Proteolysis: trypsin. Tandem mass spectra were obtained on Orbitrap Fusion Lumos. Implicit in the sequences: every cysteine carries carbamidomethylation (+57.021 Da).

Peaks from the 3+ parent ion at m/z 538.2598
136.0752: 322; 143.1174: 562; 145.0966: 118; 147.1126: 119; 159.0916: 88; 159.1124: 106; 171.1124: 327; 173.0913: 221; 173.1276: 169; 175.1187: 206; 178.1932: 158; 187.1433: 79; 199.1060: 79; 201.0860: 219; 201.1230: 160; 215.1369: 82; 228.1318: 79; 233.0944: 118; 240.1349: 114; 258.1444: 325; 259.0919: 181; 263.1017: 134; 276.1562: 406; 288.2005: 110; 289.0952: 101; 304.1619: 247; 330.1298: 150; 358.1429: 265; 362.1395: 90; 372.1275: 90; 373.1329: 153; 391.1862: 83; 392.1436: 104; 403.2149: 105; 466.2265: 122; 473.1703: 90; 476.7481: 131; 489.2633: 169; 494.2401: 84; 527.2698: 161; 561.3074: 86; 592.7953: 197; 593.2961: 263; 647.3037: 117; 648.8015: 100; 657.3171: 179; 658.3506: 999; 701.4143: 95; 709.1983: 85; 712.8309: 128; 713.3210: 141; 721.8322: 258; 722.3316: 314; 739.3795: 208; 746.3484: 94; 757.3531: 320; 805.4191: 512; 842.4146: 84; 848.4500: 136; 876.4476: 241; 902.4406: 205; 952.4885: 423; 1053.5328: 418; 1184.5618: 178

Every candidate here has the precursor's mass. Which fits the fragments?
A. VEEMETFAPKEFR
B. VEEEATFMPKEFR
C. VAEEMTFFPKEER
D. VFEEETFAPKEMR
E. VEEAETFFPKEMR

Choice C, VAEEMTFFPKEER.

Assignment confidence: 99%
Peak annotations: 175.1187 (y1), 304.1619 (y2), 561.3074 (y4), 658.3506 (y5), 805.4191 (y6), 403.2149 (y6²⁺), 952.4885 (y7), 476.7481 (y7²⁺), 1053.5328 (y8), 527.2698 (y8²⁺), 1184.5618 (y9), 592.7953 (y9²⁺), 657.3171 (y10²⁺), 721.8322 (y11²⁺), 757.3531 (y12²⁺), 171.1124 (b2), 648.8015 (y10-NH3²⁺), 712.8309 (y11-H2O²⁺), 713.3210 (y11-NH3²⁺), 143.1174 (a2), 173.0913 (internal AE-CO), 201.0860 (internal AE), 233.0944 (internal MT), 240.1349 (internal KE-H2O), 258.1444 (internal KE), 259.0919 (internal EE), 330.1298 (internal AEE), 362.1395 (internal EMT), 593.2961 (y9²⁺ isotope), 722.3316 (y11²⁺ isotope)